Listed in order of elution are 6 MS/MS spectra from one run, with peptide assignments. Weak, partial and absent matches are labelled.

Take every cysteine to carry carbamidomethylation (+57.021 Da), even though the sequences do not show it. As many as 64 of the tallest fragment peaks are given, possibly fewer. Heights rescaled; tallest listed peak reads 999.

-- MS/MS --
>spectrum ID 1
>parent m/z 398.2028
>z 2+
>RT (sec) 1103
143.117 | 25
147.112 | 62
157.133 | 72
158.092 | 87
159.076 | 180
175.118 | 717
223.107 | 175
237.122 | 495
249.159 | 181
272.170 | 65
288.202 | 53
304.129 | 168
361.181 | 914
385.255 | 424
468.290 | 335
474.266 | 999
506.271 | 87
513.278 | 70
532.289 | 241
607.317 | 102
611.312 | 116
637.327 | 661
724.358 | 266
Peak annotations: 175.118 y1 +R, 361.181 y3 +GE, 474.266 y4 +L, 637.327 y5 +Y, 724.358 y6 +S, 159.076 b2 +AS, 158.092 y1-NH3, 304.129 b3-H2O
Candidate peptides:
  ASYLGER (more likely than not)
  ASYGEIR (less likely)
Different peptides fit this precursor.

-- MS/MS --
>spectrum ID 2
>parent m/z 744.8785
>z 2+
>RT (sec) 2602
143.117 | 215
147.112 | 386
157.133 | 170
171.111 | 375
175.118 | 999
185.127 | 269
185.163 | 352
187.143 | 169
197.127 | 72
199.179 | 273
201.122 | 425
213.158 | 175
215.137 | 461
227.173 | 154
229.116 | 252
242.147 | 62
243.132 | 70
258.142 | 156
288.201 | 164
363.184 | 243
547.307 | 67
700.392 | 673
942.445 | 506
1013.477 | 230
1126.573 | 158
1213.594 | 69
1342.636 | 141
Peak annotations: 147.112 y1 +K, 363.184 y3 +SE, 547.307 y5 +AL, 185.127 b2 +AI, 942.445 b8, 1013.477 b9 +A, 1126.573 b10 +L, 1213.594 b11 +S, 1342.636 b12 +E, 258.142 y2-H2O, 157.133 a2
Candidate peptides:
  AIQ(+0.98)RDIEDALSEK (highly likely)

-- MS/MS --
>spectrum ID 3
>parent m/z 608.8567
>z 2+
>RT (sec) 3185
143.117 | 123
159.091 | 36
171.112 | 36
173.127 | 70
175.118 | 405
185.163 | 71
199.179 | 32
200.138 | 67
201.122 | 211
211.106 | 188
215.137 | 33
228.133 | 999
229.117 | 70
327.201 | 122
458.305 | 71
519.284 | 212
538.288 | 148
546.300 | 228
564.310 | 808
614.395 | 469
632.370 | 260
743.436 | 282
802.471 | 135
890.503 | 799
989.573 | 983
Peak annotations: 175.118 y1 +R, 458.305 y4 +VIA, 614.395 y6 +GV, 743.436 y7 +Q(+0.98), 890.503 y8 +F, 989.573 y9 +V, 228.133 b2 +VQ, 327.201 b3 +V, 211.106 b2-NH3, 200.138 a2
Candidate peptides:
  VQVFQ(+0.98)GVVIAR (almost certain)

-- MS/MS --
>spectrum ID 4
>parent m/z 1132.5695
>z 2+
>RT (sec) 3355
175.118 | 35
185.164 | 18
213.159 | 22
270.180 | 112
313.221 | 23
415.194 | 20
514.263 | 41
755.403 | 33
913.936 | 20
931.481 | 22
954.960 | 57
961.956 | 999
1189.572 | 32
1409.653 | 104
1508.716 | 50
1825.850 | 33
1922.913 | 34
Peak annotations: 175.118 y1 +R, 1409.653 y13, 1508.716 y14 +V, 1825.850 y17 +PGY, 1922.913 y18 +P, 961.956 y18²⁺, 213.159 b2 +LV, 270.180 b3 +G, 755.403 b8, 1189.572 b12, 185.164 a2, 415.194 internal PPGY, 514.263 internal PPGYV
Candidate peptides:
  LVGAPPGYVGYDQGGQLTESVR picked at isotope +1 (highly likely)

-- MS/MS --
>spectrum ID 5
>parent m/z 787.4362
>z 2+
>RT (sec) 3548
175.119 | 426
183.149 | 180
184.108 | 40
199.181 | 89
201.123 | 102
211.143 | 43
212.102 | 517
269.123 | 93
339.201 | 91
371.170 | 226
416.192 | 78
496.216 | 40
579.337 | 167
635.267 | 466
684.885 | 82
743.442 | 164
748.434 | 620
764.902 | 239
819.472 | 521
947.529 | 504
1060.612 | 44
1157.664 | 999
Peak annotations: 175.119 y1 +R, 748.434 y6, 819.472 y7 +A, 947.529 y8 +Q, 1060.612 y9 +I, 1157.664 y10 +P, 579.337 y10²⁺, 684.885 y12²⁺ +PN, 416.192 b4, 496.216 b5-NH3, 183.149 internal PI-CO, 184.108 internal PN-CO, 201.123 internal VT, 211.143 internal PI, 212.102 internal PN, 269.123 internal GPN, 339.201 internal PIQ
Candidate peptides:
  FGPNPIQAPYLVTR picked at isotope +1 (almost certain)

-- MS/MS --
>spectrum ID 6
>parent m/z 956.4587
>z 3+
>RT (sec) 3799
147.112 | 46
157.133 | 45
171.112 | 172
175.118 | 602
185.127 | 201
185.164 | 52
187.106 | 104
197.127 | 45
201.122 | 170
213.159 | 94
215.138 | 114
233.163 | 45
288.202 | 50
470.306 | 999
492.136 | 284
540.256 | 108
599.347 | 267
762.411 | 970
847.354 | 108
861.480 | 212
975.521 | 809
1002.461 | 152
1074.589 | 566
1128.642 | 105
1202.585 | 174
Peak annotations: 175.118 y1 +R, 470.306 y4 +PVV, 599.347 y5 +E, 762.411 y6 +Y, 861.480 y7 +V, 975.521 y8 +N, 1074.589 y9 +V, 540.256 b5, 1002.461 b9, 1202.585 b11 +TV, 847.354 b15²⁺, 197.127 internal PV, 201.122 internal TV, 492.136 internal CSED
Candidate peptides:
  AAM(+15.99)HLDTVFTVCSEDVVNVYEPVVR picked at isotope +1 (highly likely)

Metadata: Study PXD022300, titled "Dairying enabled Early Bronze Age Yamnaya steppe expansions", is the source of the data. Sample details: organism: Homo sapiens; material: dental calculus (ancient). Proteolysis was carried out with trypsin. The measurements were made on Q Exactive HF.